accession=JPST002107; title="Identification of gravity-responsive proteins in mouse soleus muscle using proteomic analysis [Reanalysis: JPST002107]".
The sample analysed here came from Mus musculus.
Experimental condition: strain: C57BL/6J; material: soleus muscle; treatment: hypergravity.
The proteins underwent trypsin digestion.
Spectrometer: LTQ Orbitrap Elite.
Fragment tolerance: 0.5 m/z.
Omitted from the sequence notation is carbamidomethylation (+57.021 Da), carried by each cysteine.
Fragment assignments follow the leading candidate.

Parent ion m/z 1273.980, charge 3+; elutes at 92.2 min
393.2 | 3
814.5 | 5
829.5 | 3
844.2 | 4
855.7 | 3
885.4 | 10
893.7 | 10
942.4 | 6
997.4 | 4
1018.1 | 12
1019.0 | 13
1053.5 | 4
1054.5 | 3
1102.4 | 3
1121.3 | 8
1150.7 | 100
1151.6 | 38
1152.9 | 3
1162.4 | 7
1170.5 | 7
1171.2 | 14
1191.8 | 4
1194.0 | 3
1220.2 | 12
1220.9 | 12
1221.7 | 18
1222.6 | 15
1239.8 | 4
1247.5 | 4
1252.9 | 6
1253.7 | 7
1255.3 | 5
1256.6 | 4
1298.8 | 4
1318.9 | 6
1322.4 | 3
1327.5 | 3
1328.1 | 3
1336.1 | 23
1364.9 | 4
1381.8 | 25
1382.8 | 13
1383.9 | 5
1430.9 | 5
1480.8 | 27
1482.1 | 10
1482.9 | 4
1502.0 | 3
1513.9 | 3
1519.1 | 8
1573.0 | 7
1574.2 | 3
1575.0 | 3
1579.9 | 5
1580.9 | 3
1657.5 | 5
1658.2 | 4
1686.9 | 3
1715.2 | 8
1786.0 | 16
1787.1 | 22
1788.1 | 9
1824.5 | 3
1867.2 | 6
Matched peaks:
| m/z | ion |
|---|---|
| 393.2 | y3 |
| 1053.5 | y9 |
| 1150.7 | y10 |
| 1221.7 | y11 |
| 1381.8 | y12 |
| 1480.8 | y13 |
| 1579.9 | y14 |
| 1018.1 | y19++ |
| 1252.9 | y24++ |
| 829.5 | b7 |
| 1502.0 | b13 |
| 1573.0 | b14 |
| 1686.9 | b15 |
| 844.2 | b15++ |
| 1786.0 | b16 |
| 893.7 | b16++ |
| 1121.3 | b21++ |
| 1220.2 | b23++ |
| 1336.1 | b25++ |
| 1519.1 | b29++ |
| 1298.8 | b11-H2O |
| 1054.5 | y9 iso1 |
| 1151.6 | y10 iso1 |
| 1222.6 | y11 iso1 |
| 1382.8 | y12 iso1 |
| 1574.2 | b14 iso1 |
| 1580.9 | y14 iso1 |
Call: KKCLGELICTLNAANVPAGTEVVCAPPTAYIDFAR
Confidence: very high, 99%
Theoretical neutral mass: 3818.9158 Da; Intensity explained: 62%; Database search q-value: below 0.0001; From protein: Triosephosphate isomerase (Tpi1, P17751); Location: 19-53; Taxon: Mus musculus; Neutral mass: 3818.918 Da; Residues whose order the peaks leave open: K1-L7, I8-L11, N12-A13, P17-E21, P27-A29, Y30-D32, F33-R35